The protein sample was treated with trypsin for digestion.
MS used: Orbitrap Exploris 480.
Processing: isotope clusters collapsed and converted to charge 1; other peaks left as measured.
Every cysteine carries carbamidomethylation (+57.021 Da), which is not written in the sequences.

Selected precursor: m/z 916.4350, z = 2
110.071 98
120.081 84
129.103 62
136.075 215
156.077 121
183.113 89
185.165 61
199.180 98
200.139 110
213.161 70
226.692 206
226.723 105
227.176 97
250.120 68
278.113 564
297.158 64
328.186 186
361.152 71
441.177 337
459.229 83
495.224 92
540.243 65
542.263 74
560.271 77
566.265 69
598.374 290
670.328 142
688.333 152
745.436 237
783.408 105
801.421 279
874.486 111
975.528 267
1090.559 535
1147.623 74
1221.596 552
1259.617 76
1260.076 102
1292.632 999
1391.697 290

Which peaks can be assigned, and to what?
120.081 → Imm-F
136.075 → Imm-Y
250.120 → a2
278.113 → b2
441.177 → b3
540.243 → b4
598.374 → y6
745.436 → y7
874.486 → y8
975.528 → y9
1090.559 → y10
1221.596 → y11
1292.632 → y12
1391.697 → y13

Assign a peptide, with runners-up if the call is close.
YNYVAMDTEFPGVVAR - 99%

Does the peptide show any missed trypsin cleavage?
The peptide contains none.

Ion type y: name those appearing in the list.
y6, y7, y8, y9, y10, y11, y12 and y13.